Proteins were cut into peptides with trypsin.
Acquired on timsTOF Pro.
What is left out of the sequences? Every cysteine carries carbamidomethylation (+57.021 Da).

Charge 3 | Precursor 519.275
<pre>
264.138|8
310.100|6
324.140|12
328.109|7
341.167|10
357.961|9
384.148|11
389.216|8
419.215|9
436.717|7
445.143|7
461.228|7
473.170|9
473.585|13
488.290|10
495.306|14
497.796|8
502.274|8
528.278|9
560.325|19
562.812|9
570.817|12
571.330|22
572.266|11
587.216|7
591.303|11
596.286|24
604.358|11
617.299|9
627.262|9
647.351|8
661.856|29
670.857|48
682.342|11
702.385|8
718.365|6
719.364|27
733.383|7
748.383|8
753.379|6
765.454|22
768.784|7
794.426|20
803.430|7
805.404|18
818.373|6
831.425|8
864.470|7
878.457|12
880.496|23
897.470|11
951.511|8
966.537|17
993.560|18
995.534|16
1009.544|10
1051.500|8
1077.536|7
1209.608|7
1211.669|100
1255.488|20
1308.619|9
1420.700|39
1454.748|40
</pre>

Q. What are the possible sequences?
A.
* TNEAFIDRVYTVK | confident

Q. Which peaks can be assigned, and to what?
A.
m/z 328.109: b3-17
m/z 570.817: y9^2
m/z 596.286: b10-18^2
m/z 661.856: y11-18^2
m/z 670.857: y11^2
m/z 719.364: y12-17^2
m/z 765.454: y6
m/z 993.560: y8
m/z 1211.669: y10
m/z 1454.748: y12

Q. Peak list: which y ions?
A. y6, y8, y9, y10, y11 and y12.